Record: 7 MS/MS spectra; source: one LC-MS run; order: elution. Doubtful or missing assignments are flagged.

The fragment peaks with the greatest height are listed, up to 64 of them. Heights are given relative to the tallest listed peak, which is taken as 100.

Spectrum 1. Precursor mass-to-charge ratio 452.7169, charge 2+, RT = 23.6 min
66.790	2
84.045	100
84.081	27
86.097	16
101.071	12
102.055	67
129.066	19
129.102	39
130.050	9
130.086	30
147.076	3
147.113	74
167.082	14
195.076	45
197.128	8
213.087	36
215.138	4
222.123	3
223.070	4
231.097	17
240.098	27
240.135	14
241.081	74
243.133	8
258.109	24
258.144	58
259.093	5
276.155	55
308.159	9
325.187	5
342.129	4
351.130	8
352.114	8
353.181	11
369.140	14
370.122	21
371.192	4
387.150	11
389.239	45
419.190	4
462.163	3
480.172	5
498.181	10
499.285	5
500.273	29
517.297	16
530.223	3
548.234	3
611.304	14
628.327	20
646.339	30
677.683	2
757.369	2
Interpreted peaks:
147.113 → y1 +K
276.155 → y2 +E
389.239 → y3 +I
517.297 → y4 +Q
646.339 → y5 +E
259.093 → b2 +EE
129.102 → y1-18
130.086 → y1-17
258.144 → y2-18
499.285 → y4-18
500.273 → y4-17
628.327 → y5-18
757.369 → y6-18
241.081 → b2-18
370.122 → b3-18
498.181 → b4-18
102.055 → a1
231.097 → a2
215.138 → IE-28 internal
240.098 → EQ-18 internal
243.133 → IE internal
258.109 → EQ internal
353.181 → EQI-18 internal
369.140 → EEQ-18 internal
371.192 → EQI internal
387.150 → EEQ internal
84.045 → immonium E-18
84.081 → immonium K-17
86.097 → immonium L/I
101.071 → immonium Q
Peptide: EEEQIEK [high, 90%]
Modified residues: none
Precursor error: +0.8 ppm
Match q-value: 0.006

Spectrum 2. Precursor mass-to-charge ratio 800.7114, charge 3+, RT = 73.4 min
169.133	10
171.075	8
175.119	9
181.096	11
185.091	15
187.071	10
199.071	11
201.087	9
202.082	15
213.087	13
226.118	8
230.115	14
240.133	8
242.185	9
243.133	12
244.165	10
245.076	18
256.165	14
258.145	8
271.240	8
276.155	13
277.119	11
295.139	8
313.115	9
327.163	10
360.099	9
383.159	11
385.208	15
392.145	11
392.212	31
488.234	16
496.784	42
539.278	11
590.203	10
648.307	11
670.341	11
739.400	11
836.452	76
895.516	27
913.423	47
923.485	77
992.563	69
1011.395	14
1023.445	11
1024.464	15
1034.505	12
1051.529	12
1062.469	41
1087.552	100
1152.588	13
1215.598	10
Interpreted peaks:
392.212 → y4
539.278 → y5 +F
739.400 → y7 +SL
836.452 → y8 +P
923.485 → y9 +S
1051.529 → y10 +Q
1152.588 → y11 +T
202.082 → b2 +NS
1034.505 → y10-17
313.115 → b3-18
1024.464 → b20-18^2+
385.208 → SPSL internal
Peptide: NSESESNKTAAETQSPSLFGSTK [high, 90%]
Modified residues: none
Precursor error: +1.5 ppm
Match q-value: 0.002

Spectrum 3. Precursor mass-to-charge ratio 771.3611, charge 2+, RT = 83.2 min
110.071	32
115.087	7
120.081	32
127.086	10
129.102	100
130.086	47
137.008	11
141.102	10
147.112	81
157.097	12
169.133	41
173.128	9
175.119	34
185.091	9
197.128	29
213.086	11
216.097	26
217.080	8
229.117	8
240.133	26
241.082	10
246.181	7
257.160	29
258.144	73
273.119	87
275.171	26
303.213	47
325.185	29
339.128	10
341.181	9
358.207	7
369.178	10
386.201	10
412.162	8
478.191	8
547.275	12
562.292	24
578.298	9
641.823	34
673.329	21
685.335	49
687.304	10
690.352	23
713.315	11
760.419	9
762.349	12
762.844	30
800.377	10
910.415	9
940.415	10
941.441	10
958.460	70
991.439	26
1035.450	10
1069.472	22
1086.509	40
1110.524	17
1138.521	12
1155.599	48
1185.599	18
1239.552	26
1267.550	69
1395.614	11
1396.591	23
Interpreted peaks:
147.112 → y1 +K
275.171 → y2 +Q
258.144 → b3 +ISG
386.201 → b4 +Q
1267.550 → b11
1395.614 → b12 +Q
129.102 → y1-18
130.086 → y1-17
257.160 → y2-18
240.133 → b3-18
369.178 → b4-17
173.128 → a2
358.207 → a4
1239.552 → a11
762.349 → precursor-18^2+
762.844 → precursor-17^2+
273.119 → SGQ internal
120.081 → immonium F
Peptide: ISGQDIFM(ox)TEEQK [low, 45%]

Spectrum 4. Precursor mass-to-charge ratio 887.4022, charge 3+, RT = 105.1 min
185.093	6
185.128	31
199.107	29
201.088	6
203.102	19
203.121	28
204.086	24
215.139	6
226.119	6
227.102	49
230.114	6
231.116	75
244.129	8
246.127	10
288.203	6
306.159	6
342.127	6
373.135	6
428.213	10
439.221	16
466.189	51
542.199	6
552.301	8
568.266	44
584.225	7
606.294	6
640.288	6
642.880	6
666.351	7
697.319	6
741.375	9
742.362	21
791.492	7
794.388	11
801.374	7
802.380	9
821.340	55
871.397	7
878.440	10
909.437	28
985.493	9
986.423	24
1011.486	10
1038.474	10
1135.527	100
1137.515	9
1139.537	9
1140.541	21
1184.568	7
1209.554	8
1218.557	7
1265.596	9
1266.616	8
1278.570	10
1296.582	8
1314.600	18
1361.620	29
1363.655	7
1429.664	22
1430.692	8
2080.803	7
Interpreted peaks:
439.221 → y3 +YEK
552.301 → y4 +L
666.351 → y5 +N
909.437 → y7 +DQ
1038.474 → y8 +E
1135.527 → y9 +P
568.266 → y9^2+
1361.620 → y11 +PE
185.128 → b2 +AL
741.375 → b7
1184.568 → b10 +WQE
342.127 → EDP internal
373.135 → QED internal
428.213 → PTTQ internal
697.319 → PEDQNL internal
Peptide: ALEPTTQWQEDPEPEDQNLYEK [high, 90%]
Modified residues: none
Precursor error: -2.9 ppm
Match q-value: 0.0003

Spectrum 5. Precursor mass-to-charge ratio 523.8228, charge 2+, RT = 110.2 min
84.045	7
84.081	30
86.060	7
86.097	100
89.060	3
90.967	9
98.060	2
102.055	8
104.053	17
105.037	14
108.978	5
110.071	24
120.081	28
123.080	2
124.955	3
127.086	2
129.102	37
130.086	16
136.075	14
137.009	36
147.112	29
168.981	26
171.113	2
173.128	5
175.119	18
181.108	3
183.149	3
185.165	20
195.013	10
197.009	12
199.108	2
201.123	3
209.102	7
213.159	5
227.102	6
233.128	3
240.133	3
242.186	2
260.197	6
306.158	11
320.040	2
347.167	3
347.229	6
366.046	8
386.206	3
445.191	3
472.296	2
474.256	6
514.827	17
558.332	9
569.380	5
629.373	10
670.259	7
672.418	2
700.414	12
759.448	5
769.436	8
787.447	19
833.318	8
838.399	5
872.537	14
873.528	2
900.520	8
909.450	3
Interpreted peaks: -
Peptide: none found

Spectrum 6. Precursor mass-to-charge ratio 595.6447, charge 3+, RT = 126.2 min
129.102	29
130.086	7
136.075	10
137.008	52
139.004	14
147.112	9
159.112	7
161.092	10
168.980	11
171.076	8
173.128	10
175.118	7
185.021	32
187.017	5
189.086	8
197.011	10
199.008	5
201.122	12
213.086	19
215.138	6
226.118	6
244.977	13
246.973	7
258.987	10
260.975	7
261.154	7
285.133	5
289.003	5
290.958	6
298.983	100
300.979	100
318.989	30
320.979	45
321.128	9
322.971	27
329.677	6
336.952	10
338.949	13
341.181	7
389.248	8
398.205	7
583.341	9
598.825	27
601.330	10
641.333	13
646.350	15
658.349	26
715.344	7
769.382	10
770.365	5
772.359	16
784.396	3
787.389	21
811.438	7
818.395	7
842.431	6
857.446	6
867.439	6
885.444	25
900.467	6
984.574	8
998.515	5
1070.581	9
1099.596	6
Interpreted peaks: -
Peptide: unassigned

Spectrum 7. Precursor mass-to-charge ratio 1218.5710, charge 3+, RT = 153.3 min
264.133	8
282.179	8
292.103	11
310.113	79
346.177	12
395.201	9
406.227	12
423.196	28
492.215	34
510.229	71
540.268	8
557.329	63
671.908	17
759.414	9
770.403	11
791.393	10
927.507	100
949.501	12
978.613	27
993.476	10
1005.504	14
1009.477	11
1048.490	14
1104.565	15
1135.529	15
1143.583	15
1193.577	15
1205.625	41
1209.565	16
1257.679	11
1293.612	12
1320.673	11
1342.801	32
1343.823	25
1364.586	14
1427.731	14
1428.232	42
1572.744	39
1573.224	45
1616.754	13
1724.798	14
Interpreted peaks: -
Peptide: no peptide assigned

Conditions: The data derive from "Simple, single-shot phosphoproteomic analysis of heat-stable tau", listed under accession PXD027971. Species in the dataset: Macaca mulatta and Rattus norvegicus. Conditions of this sample: material: dorsolateral prefrontal cortex; time: 25.3 years of age; age group: aged; extract: heat-stable fraction, total lysate (unenriched). The peptides come from proteins digested with trypsin. The experiment used Q Exactive as its mass spectrometer.